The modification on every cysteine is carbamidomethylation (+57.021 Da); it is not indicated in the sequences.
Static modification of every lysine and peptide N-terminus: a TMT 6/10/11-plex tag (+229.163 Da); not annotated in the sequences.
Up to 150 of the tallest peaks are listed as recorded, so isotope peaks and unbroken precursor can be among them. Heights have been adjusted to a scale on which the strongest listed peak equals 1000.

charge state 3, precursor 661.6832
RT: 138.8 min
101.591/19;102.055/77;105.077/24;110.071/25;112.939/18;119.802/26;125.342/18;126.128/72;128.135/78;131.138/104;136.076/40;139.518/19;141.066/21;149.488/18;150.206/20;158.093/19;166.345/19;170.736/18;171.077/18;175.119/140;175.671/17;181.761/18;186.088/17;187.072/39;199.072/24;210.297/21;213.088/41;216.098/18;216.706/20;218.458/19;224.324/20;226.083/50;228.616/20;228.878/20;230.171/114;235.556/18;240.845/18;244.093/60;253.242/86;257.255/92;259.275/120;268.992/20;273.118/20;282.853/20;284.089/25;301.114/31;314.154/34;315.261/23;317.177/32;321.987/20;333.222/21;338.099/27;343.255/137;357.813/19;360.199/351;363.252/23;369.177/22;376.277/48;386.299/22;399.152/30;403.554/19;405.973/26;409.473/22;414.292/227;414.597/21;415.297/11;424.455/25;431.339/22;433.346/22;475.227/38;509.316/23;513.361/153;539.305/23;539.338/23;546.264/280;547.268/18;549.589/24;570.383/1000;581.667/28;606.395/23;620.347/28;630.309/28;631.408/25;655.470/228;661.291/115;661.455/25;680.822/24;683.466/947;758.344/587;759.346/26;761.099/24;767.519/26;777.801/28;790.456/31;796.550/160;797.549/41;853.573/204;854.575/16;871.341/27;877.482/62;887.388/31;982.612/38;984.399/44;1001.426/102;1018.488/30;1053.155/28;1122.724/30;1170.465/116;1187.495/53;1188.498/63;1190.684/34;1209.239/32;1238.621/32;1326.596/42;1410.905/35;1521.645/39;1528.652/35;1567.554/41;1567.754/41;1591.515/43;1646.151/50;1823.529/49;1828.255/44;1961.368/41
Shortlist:
- LAVGLIGENEPDADGQR | 99%
Chemical formula: C81[13C]4H140N23[15N]O30
Explained intensity: 70%
Cleavages seen: 14 of 16
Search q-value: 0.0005
Protein: 3-hydroxyacyl-CoA dehydrogenase type-2 (U3GM45)
Protein positions: 129-145
What each peak is: [(102.06, "immonium E"), (126.13, "reporter"), (128.14, "reporter"), (131.14, "reporter"), (158.09, "y(1)-NH3"), (175.12, "y(1)"), (186.09, "int GQ"), (187.07, "int GE"), (213.09, "int PD"), (216.10, "int EN-CO"), (226.08, "int EN-H2O"), (230.17, "intact tag"), (244.09, "int EN"), (301.11, "int GEN"), (315.26, "a(1)"), (343.26, "b(1)"), (360.20, "y(3)"), (386.30, "a(2)"), (399.15, "int PDAD"), (414.29, "b(2)"), (415.30, "b(2) iso1"), (475.23, "y(4)"), (513.36, "b(3)"), (546.26, "y(5)"), (547.27, "y(5) iso1"), (570.38, "b(4)"), (655.47, "a(5)"), (683.47, "b(5)"), (758.34, "y(7)"), (759.35, "y(7) iso1"), (796.55, "b(6)"), (797.55, "b(6) iso1"), (853.57, "b(7)"), (854.58, "b(7) iso1"), (887.39, "y(8)"), (982.61, "b(8)"), (984.40, "y(9)-NH3"), (1001.43, "y(9)"), (1170.47, "y(11)-NH3"), (1187.50, "y(11)"), (1188.50, "y(11) iso1")]

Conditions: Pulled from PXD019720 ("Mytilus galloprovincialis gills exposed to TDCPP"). Source organism: Mytilus galloprovincialis. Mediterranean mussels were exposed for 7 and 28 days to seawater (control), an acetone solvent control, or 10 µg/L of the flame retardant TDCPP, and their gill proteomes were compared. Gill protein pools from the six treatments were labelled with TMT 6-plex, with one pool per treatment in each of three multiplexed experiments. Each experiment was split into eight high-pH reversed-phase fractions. Sample details: run type: fraction series; material: gills; mixed conditions: control, solvent control (acetone) and TDCPP 10 µg/L at 7 and 28 days; extract: high pH reversed-phase peptide fraction; fraction: fraction 3. The proteins were cleaved with trypsin. MS instrument: LTQ Orbitrap Elite.